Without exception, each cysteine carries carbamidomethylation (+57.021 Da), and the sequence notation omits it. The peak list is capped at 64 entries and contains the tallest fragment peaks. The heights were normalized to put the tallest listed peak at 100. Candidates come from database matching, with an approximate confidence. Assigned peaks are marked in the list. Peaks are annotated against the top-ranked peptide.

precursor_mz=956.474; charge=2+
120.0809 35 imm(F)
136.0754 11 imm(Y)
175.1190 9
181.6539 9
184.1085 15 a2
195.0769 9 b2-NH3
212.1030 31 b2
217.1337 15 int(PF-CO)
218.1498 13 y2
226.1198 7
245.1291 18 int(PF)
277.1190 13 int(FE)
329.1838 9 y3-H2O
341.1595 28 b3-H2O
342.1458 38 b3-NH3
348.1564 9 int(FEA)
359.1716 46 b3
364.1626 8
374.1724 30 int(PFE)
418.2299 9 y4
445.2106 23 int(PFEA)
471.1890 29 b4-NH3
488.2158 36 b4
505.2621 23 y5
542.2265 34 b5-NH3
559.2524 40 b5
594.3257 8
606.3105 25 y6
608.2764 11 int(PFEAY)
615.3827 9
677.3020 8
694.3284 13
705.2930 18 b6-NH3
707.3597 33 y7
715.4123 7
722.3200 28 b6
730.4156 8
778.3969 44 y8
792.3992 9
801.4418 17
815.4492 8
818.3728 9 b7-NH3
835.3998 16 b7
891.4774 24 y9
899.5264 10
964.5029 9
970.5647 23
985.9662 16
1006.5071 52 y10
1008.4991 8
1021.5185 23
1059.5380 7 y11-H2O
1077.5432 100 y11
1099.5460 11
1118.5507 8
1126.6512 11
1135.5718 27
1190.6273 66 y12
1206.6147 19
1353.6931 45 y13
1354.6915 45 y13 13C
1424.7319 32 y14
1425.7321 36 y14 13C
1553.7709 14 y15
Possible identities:
- NPFEAYLADIATTSAEAK	99%
Modified residues: none
Calculated monoisotopic mass: 1910.9262 Da
Share of listed intensity explained: 80%
Order not shown by the fragments: N1-P2, A15-E16, A17-K18

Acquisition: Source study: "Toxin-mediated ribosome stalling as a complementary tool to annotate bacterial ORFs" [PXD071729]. The sample under study is from Mycobacterium tuberculosis H37Rv. Digestion enzyme: trypsin. Run on Orbitrap Eclipse.